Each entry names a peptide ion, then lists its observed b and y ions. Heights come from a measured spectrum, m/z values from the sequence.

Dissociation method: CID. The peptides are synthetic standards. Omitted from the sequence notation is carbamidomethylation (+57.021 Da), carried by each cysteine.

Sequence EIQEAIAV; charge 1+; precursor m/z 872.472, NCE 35
[
371.193 [2] [b3]
500.235 [2] [b4]
571.272 [28] [b5]
630.346 [2] [y6]
684.356 [100] [b6]
755.393 [90] [b7]
]

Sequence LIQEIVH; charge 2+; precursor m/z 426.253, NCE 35
[
156.077 [2] [y1]
227.175 [36] [b2]
255.145 [3] [y2]
313.169 [19] [y5++]
355.234 [9] [b3]
368.229 [4] [y3]
369.711 [6] [y6++]
484.277 [2] [b4]
497.272 [17] [y4]
597.361 [2] [b5]
625.330 [100] [y5]
696.429 [2] [b6]
738.414 [3] [y6]
]

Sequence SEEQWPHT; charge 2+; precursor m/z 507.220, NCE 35
[
217.082 [54] [b2]
346.124 [23] [b3]
399.182 [13] [y6++]
463.704 [4] [y7++]
474.183 [46] [b4]
540.257 [100] [y4]
668.315 [32] [y5]
797.358 [96] [y6]
]

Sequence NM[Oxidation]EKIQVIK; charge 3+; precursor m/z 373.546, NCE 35
[
130.602 [11] [y2++]
147.113 [26] [y1]
244.166 [11] [y4++]
260.197 [20] [y2]
262.086 [34] [b2]
300.708 [9] [y5++]
316.657 [9] [b5++]
359.265 [46] [y3]
364.755 [86] [y6++]
391.128 [11] [b3]
429.276 [100] [y7++]
430.221 [17] [b7++]
486.763 [9] [b8++]
487.324 [34] [y4]
502.794 [46] [y8++]
519.223 [14] [b4]
600.408 [14] [y5]
632.307 [11] [b5]
]